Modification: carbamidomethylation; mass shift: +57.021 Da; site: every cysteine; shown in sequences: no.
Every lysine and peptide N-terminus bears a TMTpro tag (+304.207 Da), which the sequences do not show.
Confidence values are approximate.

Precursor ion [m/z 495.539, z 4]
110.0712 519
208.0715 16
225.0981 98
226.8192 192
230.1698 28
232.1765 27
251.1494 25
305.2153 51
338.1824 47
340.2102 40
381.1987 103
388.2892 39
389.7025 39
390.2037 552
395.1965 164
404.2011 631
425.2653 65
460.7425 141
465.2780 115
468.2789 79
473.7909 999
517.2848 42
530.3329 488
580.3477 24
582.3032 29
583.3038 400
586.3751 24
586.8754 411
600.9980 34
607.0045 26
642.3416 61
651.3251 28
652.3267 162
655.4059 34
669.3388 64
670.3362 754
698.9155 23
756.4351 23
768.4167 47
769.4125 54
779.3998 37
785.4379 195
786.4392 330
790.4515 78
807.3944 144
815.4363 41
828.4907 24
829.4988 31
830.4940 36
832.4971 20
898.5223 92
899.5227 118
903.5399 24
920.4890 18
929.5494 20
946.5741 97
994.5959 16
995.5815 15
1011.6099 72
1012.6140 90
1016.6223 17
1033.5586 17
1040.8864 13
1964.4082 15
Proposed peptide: YDSHLLPGGQKR
Match confidence: very strong
Mods: only the fixed ones | Formula: C76[13C]14H145N21[15N]4O24 | Calculated monoisotopic mass: 1978.1245 Da | Intensity explained: 69% | Cleavages seen: 7 of 11 | Precursor neutral mass: 1978.127 Da | Residues the ladder does not order: G8-R12
Identified fragments: 110.07 = imm(H); 225.10 = int. SH; 251.15 = int. HL; 305.22 = whole tag; 338.18 = int. SHL; 395.20 = b_4-H2O^2; 404.20 = b_4^2; 425.27 = y_5^2; 460.74 = b_5^2; 465.28 = y_6-NH3^2; 468.28 = b_1; 473.79 = y_6^2; 517.28 = b_6^2; 530.33 = y_7^2; 583.30 = b_2; 586.88 = y_8^2; 642.34 = a_3; 652.33 = b_3-H2O; 655.41 = y_9^2; 670.34 = b_3; 698.92 = y_10^2; 756.44 = y_11^2; 779.40 = a_4; 807.39 = b_4; 832.50 = y_5-NH3; 929.55 = y_6-NH3; 946.57 = y_6; 1033.56 = b_6

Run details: Protease used: trypsin. The instrument was Orbitrap Fusion Lumos.